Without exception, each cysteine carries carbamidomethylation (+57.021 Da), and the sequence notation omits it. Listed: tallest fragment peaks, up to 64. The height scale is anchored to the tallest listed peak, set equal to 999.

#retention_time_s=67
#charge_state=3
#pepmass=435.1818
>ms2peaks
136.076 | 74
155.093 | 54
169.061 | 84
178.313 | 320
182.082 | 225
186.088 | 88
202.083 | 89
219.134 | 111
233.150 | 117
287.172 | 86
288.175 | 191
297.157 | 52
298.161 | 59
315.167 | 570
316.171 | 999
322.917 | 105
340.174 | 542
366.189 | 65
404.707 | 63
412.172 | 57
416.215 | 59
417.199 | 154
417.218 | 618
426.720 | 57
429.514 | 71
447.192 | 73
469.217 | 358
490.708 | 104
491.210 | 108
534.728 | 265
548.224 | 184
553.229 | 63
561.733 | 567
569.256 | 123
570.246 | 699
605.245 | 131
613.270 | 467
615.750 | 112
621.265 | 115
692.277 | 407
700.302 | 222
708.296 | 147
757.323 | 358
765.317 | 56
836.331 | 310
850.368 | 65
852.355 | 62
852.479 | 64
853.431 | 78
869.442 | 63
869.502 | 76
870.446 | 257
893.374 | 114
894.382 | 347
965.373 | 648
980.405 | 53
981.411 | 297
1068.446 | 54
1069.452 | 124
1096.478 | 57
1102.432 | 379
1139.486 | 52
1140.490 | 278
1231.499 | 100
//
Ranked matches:
* GQHESGSGHSSAY | 0.99
Modified residues: none | Formula: C52H74N18O22 | Monoisotopic mass: 1302.5225 Da | Precursor error: +0.8 ppm | Share of listed intensity explained: 60% | Bonds covered: 12 of 12 | Organism: Homo sapiens | Precursor neutral mass: 1302.524 Da
Labelled peaks: 182.082 [y1+] | 621.265 [y6+] | 708.296 [y7+] | 765.317 [y8+] | 852.355 [y9+] | 548.224 [z5+] | 605.245 [z6+] | 692.277 [z7+] | 836.331 [z9+] | 965.373 [z10+] | 1102.432 [z11+] | 615.750 [z12++] | 186.088 [b2+] | 561.733 [b12++] | 340.174 [c3+] | 469.217 [c4+] | 613.270 [c6+] | 700.302 [c7+] | 757.323 [c8+] | 894.382 [c9+] | 981.411 [c10+] | 491.210 [c10++] | 1068.446 [c11+] | 534.728 [c11++] | 1139.486 [c12+] | 570.246 [c12++] | 412.172 [z4+H+] | 1231.499 [z12+H+] | 169.061 [b2-NH3+] | 893.374 [c9-H+] | 980.405 [c10-H+] | 202.083 [int GSG] | 136.076 [immonium Y]

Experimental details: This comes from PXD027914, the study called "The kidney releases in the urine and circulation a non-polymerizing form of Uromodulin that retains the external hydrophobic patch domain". Origin (species): Homo sapiens. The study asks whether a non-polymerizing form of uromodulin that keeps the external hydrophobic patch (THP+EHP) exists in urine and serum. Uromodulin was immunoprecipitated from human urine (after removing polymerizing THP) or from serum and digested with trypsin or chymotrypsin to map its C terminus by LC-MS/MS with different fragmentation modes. Recorded for this sample: method: Orbitrap Fusion Lumos, chymotrypsin digest, EThcD. The digesting enzyme was chymotrypsin. MS/MS fragmentation: EThcD.